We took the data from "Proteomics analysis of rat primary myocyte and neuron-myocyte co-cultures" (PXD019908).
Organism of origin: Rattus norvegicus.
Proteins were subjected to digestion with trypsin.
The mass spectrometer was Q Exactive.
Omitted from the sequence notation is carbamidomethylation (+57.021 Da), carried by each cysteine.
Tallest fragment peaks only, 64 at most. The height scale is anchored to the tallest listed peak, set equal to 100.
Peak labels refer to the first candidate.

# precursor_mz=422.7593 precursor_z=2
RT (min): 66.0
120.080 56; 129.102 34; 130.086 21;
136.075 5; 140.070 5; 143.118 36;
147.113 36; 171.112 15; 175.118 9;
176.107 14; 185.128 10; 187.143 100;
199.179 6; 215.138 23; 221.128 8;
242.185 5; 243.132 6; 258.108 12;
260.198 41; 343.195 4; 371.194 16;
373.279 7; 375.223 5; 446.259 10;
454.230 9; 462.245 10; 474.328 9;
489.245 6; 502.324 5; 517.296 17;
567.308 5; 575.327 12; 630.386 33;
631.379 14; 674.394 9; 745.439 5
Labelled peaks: 147.113 [y1+ +K]; 260.198 [y2+ +L]; 375.223 [y3+ +D]; 446.259 [y4+ +A]; 517.296 [y5+ +A]; 630.386 [y6+ +L]; 215.138 [b2+ +TL]; 129.102 [y1-H2O+]; 130.086 [y1-NH3+]; 242.185 [y2-H2O+]; 567.308 [b6-H2O+]; 187.143 [a2+]; 185.128 [internal LA]; 258.108 [internal AAD]; 371.194 [internal LAAD]
Leading candidate: TLLAADLK (confidence 0.99)
Elemental formula: C38H69N9O12 | Precursor error: -3.0 ppm | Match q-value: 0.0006 | From protein: Sodium-independent sulfate anion transporter (Slc26a11, F1M067) | Organism: Rattus norvegicus | Measured neutral mass: 843.504 Da